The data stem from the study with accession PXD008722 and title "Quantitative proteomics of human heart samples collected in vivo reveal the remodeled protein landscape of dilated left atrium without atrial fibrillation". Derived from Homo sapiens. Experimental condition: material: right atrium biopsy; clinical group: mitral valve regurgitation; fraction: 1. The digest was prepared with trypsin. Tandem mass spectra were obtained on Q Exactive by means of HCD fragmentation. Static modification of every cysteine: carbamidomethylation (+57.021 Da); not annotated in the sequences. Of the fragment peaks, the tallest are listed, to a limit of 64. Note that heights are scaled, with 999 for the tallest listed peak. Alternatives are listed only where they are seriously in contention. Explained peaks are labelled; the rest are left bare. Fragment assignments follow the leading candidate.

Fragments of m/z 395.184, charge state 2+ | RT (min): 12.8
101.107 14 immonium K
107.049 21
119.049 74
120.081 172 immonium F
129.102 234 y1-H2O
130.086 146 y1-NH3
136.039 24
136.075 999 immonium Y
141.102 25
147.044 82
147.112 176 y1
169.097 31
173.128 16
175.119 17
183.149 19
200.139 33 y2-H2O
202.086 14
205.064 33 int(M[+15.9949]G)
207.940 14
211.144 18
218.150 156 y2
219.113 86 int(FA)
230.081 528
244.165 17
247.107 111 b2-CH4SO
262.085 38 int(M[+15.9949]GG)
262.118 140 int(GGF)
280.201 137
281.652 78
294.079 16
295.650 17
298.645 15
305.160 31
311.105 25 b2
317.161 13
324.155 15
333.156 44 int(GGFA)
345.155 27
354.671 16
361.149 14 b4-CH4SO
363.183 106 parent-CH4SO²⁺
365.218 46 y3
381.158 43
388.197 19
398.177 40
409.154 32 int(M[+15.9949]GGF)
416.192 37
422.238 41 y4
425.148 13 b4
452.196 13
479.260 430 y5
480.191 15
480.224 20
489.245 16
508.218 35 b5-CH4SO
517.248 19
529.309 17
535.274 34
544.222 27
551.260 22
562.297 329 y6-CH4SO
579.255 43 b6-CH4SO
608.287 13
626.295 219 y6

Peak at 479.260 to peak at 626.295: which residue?
Gap 147.035: methionine (M) with oxidation, residue mass 147.035.

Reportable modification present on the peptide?
Yes: oxidation on M2.

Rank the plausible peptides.
YM[+15.9949]GGFAK, probability 99%

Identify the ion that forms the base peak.
The annotation at m/z 136.075 is immonium Y, which stands for the immonium ion of tyrosine.

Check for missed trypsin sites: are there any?
Missed sites: 0.

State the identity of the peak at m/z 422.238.
The annotation at m/z 422.238 is y4, which stands for the last 4 residues (GFAK), charge 1+.